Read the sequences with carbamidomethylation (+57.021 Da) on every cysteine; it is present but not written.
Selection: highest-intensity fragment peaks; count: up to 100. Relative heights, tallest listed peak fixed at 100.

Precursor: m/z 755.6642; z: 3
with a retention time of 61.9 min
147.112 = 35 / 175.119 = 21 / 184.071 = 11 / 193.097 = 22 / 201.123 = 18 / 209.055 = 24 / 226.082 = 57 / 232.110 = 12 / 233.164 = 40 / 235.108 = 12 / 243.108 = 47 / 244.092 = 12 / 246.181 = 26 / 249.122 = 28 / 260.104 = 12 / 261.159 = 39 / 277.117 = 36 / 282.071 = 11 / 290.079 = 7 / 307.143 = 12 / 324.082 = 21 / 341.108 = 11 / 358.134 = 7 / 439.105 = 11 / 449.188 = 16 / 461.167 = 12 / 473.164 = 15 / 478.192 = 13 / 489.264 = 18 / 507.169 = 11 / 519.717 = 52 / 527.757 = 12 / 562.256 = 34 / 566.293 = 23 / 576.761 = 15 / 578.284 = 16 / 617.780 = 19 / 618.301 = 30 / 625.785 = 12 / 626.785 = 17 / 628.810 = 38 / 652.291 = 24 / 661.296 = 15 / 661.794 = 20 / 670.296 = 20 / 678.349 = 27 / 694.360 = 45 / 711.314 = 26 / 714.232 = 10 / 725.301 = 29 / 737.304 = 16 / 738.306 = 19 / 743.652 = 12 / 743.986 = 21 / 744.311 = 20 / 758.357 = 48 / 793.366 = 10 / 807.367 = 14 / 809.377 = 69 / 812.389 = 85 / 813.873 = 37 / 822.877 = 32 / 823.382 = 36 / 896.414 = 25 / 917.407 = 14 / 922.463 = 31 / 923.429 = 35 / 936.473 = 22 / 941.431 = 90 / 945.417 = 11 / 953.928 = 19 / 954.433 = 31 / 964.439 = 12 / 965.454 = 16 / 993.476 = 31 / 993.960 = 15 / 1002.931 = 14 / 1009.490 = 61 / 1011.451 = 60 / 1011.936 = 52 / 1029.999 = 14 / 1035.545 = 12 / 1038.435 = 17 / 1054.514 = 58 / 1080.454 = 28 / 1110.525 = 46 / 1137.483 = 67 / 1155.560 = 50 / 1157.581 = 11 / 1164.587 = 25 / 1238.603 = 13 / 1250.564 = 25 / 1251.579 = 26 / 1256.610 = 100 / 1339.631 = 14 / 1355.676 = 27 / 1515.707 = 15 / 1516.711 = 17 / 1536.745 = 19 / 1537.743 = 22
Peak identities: 147.112 = y1+ +K; 246.181 = y2+ +V; 489.264 = y4+ +NE; 812.389 = y7+ +GHE; 941.431 = y8+ +E; 1054.514 = y9+ +L; 527.757 = y9++; 1155.560 = y10+ +T; 578.284 = y10++; 1256.610 = y11+ +T; 628.810 = y11++; 1355.676 = y12+ +V; 678.349 = y12++; 1515.707 = y13+ +C; 758.357 = y13++; 822.877 = y14++ +E; 896.414 = y15++ +F; 953.928 = y16++ +D; 243.108 = b2+ +NQ; 358.134 = b3+ +D; 473.164 = b4+ +D; 1238.603 = y11-H2O+; 813.873 = y14-H2O++; 945.417 = y16-NH3++; 1002.931 = y17-NH3++; 226.082 = b2-NH3+; 341.108 = b3-NH3+; 507.169 = int DDFE; 823.382 = y14++ isotope; 954.433 = y16++ isotope; 1516.711 = y13+ isotope
Proposed peptide: NQDDFECVTTLEGHENEVK at M+1
P(correct): 90%
Modifications: only the fixed ones
Calculated mass: 2262.9699 Da
Cleavages seen: 14 of 18
Source protein: Probable cytosolic iron-sulfur protein assembly protein CIAO1 (CIAO1, O76071)
Precursor neutral mass: 2263.971 Da (M+1 peak)
Likely co-fragmented peptide: IFLGGSEGTLNDCK (2+, m/z 755.86): 261.159 = b2+; 307.143 = y2+; 807.367 = y7+; 1080.454 = y10+; 1137.483 = y11+; 1250.564 = y12+

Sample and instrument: The sample is from Homo sapiens. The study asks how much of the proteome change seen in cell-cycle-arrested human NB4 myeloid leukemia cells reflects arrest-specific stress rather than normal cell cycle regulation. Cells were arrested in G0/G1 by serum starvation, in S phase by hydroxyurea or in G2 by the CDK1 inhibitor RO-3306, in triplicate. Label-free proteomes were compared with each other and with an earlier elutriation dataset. Experimental condition: strain: NB4; material: cells; medium: RPMI-1640; method: label-free nanoLC-MS/MS, Q Exactive, Top10 HCD. Digestion: trypsin. Which fragmentation method? HCD.